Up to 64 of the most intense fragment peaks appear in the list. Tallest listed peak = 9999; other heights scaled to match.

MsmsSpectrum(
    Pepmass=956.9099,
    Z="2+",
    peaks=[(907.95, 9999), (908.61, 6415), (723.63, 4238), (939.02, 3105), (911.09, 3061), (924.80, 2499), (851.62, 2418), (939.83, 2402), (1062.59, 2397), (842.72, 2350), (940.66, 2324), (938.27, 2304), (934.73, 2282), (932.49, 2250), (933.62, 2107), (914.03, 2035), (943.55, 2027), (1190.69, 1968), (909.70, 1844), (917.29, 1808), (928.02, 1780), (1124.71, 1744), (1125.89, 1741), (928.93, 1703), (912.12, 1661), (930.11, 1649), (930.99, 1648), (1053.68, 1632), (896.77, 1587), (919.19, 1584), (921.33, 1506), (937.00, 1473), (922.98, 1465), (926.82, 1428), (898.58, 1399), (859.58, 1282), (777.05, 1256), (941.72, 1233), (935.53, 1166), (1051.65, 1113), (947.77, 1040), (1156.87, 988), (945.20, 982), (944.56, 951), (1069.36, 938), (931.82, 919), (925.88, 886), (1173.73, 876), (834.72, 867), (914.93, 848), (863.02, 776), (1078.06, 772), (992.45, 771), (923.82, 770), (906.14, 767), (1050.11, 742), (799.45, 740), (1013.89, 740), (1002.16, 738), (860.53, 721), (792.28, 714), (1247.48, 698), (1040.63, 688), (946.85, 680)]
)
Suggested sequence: NDSGDYHASDQPPPQER
Certainty: strong
Monoisotopic mass: 1911.7983 Da
Cleavages seen: 5 of 16
Observed mass: 1911.805 Da
Fragment assignments: 723.63 is y(6), 851.62 is y(7), 1053.68 is y(9), 1124.71 is y(10), 842.72 is y(15)(2+), 860.53 is b(8), 1062.59 is b(10), 1190.69 is b(11)

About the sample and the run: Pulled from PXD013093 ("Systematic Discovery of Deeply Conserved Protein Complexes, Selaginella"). Taxonomy: Selaginella moellendorffii. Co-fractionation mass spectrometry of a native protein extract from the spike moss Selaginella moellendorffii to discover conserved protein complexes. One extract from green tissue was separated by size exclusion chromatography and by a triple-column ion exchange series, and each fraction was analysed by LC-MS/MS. Conditions of this sample: run type: fraction series; material: green tissue; extract: native protein extract, size exclusion chromatography; fraction: SEC fraction 05. Digestion of the proteins employed trypsin. Analysis was carried out on Orbitrap Fusion Lumos. MS2 resolution: low (0.5 m/z tolerance).